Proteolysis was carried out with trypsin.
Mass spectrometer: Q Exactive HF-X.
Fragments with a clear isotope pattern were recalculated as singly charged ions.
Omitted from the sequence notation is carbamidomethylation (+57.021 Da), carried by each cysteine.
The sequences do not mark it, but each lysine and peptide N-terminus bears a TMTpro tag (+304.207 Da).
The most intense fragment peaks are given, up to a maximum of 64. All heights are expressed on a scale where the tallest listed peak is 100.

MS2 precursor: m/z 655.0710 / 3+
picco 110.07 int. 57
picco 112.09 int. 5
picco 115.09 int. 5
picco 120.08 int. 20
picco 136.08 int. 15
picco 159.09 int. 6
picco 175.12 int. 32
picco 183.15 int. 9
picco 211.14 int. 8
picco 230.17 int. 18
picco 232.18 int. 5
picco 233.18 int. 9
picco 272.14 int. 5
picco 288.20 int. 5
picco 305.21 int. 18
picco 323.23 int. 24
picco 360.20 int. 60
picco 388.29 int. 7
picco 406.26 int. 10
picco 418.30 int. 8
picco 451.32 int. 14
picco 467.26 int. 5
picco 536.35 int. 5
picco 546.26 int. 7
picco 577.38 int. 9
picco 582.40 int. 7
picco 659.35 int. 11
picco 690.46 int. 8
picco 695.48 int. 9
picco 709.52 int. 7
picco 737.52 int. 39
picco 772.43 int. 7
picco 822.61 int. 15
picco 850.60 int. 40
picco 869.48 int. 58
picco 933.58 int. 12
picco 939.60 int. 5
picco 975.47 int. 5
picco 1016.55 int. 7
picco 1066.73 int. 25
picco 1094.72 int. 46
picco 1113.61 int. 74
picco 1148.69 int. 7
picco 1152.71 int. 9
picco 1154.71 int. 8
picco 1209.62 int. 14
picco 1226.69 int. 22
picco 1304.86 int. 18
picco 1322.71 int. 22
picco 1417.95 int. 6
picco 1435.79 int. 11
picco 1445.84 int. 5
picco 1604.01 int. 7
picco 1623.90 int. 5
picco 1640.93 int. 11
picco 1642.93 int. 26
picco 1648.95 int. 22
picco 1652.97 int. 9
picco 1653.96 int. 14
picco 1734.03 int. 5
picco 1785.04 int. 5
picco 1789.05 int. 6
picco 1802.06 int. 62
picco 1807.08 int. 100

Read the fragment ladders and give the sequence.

For precursor m/z 655.0710 and charge 3+: neutral mass 1962.191 Da.

Beginning at water plus a proton (19.018), read the y ions from the C-terminus:
y1 175.12: +156.10 = R
y3 360.20: +185.08 = perhaps A + N, or G + Q (order unknown)
y(n) 546.26: +186.06 = perhaps W, or A + D, or E + G (order unknown)
y(n) 659.35: +113.09 = L/I
y(n) 772.43: +113.08 = L/I
y(n) 869.48: +97.05 = P
y(n) 1016.55: +147.07 = F
y(n) 1113.61: +97.06 = P
y(n) 1226.69: +113.08 = L/I
The gap from the last y ion to the whole peptide (MH+) is 736.51, which corresponds to K(+304.21) with the terminal +304.21

With a proton (1.007) as the starting point, the b ladder from the N-terminus reads:
b1 737.52: +736.51 = K(+304.21) with the terminal +304.21
b2 850.60: +113.08 = L/I
b4 1094.72: +244.12 = perhaps F + P, or L/I + M (order unknown)
b6 1304.86: +210.14 = perhaps L/I + P (order unknown)
b7 1417.95: +113.09 = L/I
b(n) 1604.01: +186.06 = perhaps W, or A + D, or E + G (order unknown)
Remaining mass between the last b ion and MH+ - H2O: 341.18 = a gap (residues unknown)

Together the steps give KLPFPLL<186.06><185.08>R, with each open stretch written as its mass. Each L may be isoleucine.

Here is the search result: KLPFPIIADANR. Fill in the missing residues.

Gap 186.06 -> AD (186.064)
Gap 185.08 -> AN (185.080)
The whole peptide comes to 1962.191 Da, against 1962.191 measured.

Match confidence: firm, 99%
Peak labels:
R-NH3 immonium: 112.09
F immonium: 120.08
y1: 175.12
internal-LP-CO: 183.15
internal-LP: 211.14
y2-NH3: 272.14
intact tag: 305.21
y3: 360.20
y5: 546.26
y6: 659.35
a1: 709.52
b1: 737.52
y7: 772.43
a2: 822.61
b2: 850.60
y8: 869.48
y9: 1016.55
a4: 1066.73
b4: 1094.72
y10: 1113.61
y11: 1226.69
b6: 1304.86
b7: 1417.95
b9: 1604.01